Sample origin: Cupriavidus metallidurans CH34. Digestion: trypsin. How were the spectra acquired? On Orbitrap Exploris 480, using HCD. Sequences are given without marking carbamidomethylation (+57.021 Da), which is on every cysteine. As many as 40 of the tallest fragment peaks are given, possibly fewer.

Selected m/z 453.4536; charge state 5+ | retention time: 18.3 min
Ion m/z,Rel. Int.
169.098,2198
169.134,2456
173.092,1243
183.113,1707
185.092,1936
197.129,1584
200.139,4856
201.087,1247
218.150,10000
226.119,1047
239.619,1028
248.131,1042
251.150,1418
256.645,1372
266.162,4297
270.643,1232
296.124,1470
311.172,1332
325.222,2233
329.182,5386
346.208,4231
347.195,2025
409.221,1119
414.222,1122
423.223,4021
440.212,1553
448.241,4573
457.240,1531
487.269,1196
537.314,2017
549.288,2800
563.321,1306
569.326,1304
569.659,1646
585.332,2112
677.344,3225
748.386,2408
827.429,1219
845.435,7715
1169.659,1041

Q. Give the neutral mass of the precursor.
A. 2262.232 Da = 5 × (m/z − 1.00728).

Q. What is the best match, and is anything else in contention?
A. KAEQTGTLHKPVKPAGATTEAK
Probability correct: 98%

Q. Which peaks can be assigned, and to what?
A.
m/z 169.098: int(PA)
m/z 169.134: int(PV-CO)
m/z 173.092: int(AT)
m/z 183.113: b2-NH3
m/z 197.129: int(PV)
m/z 200.139: b2
m/z 201.087: int(AE)
m/z 218.150: y2
m/z 226.119: int(PAG)
m/z 251.150: int(LH)
m/z 266.162: int(HK)
m/z 270.643: b5-H2O^2+
m/z 311.172: b3-H2O
m/z 325.222: int(KPV)
m/z 329.182: b3
m/z 347.195: y3
m/z 409.221: int(GTLH)
m/z 414.222: y9-H2O^2+
m/z 423.223: y9^2+
m/z 440.212: b4-NH3
m/z 448.241: y4
m/z 457.240: b4
m/z 487.269: y10^2+
m/z 549.288: y5
m/z 569.326: y17^3+
m/z 569.659: y17^3+ isotope
m/z 585.332: y12^2+
m/z 677.344: y7
m/z 748.386: y8
m/z 827.429: y9-H2O
m/z 845.435: y9
m/z 1169.659: y12

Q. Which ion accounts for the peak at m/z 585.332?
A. For m/z 585.332, the assignment is y12^2+: the last 12 residues (PVKPAGATTEAK), charge 2+.

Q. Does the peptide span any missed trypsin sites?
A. Missed cleavage count: 1; located after K1.